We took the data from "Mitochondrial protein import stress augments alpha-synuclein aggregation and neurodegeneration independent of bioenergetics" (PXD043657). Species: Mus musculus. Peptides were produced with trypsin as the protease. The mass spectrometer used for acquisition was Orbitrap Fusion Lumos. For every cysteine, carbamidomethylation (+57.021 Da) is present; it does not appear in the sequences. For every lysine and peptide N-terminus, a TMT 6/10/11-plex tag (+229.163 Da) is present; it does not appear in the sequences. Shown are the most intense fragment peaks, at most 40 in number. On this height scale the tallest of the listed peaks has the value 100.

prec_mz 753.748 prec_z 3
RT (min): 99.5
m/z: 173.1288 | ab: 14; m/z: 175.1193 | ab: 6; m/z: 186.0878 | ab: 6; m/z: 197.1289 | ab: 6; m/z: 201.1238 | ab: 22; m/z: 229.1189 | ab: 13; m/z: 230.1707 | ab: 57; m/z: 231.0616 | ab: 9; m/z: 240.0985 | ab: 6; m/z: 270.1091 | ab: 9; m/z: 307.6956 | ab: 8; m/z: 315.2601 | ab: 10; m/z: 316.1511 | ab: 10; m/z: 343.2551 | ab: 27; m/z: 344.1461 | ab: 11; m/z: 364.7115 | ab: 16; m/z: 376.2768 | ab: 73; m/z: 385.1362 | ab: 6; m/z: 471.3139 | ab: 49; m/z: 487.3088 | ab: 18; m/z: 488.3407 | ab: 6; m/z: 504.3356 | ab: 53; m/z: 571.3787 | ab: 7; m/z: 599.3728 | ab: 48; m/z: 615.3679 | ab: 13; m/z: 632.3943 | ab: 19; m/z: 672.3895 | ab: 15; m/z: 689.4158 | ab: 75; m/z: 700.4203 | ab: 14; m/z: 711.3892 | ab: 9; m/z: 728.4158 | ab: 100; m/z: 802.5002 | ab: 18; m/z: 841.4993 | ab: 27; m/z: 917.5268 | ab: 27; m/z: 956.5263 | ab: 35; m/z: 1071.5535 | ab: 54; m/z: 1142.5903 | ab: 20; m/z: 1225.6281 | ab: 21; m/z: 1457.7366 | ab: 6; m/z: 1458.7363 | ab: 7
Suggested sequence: LQQELDDATVDLGQQK (confidence 0.99)
Formula: C91[13C]8H165N23[15N]2O34 | Matched intensity: 93% | Backbone bonds with an ion: 14 of 15 | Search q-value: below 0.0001 | Protein: Myosin-14 (Myh14, Q6URW6) | Measured neutral mass: 2258.222 Da | Residues whose order the peaks leave open: T9-V10
Fragment assignments: b4 728.4158, y4 689.4158, y1 376.2768, cleaved tag 230.1707, b7 1071.5535, y2 504.3356, b2 471.3139, b3 599.3728, b6 956.5263, b1 343.2551, b5 841.4993, y6 917.5268, internal-TV 201.1238, b9-H2O 1225.6281, b8 1142.5903, y3 632.3943, y2-NH3 487.3088, y5 802.5002, y4-NH3 672.3895, internal-TV-CO 173.1288, a4 700.4203, internal-LD 229.1189, y3-NH3 615.3679, internal-LDD 344.1461, internal-TVD 316.1511, a1 315.2601, internal-DD 231.0616, b4-NH3 711.3892, b11 isotope 1458.7363, a3 571.3787, internal-GQ 186.0878, b11 1457.7366